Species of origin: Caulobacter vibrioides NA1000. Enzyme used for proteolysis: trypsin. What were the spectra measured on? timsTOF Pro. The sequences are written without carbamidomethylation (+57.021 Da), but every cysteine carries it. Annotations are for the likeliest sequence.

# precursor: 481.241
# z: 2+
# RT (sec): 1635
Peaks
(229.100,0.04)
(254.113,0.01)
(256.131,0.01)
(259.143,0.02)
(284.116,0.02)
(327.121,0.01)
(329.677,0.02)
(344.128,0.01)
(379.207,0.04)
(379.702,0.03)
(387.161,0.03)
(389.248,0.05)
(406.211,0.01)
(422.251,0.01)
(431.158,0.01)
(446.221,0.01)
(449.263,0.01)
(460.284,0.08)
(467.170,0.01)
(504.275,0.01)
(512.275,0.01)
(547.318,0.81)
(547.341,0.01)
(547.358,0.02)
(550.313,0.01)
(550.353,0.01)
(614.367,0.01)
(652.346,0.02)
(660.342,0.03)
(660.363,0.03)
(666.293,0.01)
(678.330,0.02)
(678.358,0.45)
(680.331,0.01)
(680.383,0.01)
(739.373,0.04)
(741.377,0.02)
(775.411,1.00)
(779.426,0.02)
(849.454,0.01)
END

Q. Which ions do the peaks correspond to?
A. [(389.248, "y3+"), (460.284, "y4+"), (547.318, "y5+"), (678.358, "y6+"), (775.411, "y7+"), (660.342, "y6-H2O+"), (379.207, "y7-H2O++"), (256.131, "a3+"), (229.100, "int PM"), (344.128, "int DPM"), (431.158, "int DPMS")]

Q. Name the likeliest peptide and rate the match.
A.
1) ADPMSALTR: confident

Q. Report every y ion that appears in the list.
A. y3, y4, y5, y6 and y7.

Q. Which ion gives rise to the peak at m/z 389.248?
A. The signal at m/z 389.248 corresponds to y3+, namely the last 3 residues (LTR), charge 1+.

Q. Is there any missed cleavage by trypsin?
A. Missed sites: 0.

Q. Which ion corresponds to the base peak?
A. The peak at m/z 775.411 is the ion y7+, which here means the last 7 residues (PMSALTR), charge 1+.